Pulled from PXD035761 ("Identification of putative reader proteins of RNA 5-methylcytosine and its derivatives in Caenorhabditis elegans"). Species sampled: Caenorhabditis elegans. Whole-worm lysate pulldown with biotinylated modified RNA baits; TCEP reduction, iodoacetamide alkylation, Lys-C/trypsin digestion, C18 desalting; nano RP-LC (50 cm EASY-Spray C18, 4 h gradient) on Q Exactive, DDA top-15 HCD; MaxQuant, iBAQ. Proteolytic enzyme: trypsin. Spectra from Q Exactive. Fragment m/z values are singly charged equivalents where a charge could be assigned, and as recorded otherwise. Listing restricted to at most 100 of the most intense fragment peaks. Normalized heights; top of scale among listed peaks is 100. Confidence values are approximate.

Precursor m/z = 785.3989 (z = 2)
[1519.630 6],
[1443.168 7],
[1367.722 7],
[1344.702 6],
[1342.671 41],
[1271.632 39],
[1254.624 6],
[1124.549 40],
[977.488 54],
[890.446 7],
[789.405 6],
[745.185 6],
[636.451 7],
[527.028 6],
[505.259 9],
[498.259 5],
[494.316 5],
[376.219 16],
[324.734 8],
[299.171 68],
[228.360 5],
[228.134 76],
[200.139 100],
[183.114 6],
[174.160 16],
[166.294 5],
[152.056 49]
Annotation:
376.219 y4
505.259 y5 +E
789.405 y8 +NAV
890.446 y9 +T
977.488 y10 +S
1124.549 y11 +F
1271.632 y12 +F
1342.671 y13 +A
228.134 b2 +NI
299.171 b3 +A
1254.624 y12-NH3
200.139 a2
Candidate sequences:
- NIAFFSTNAVEGTAK [0.99]
Mods: none; Formula: C70H108N18O23; Mass error: -0.1 ppm; Share of listed intensity explained: 76%; Protein: Sodium/potassium-transporting ATPase subunit alpha (eat-6, Q27461); Observed mass: 1568.783 Da; Residues the ladder does not order: N1-I2, N8-V10, G12-K15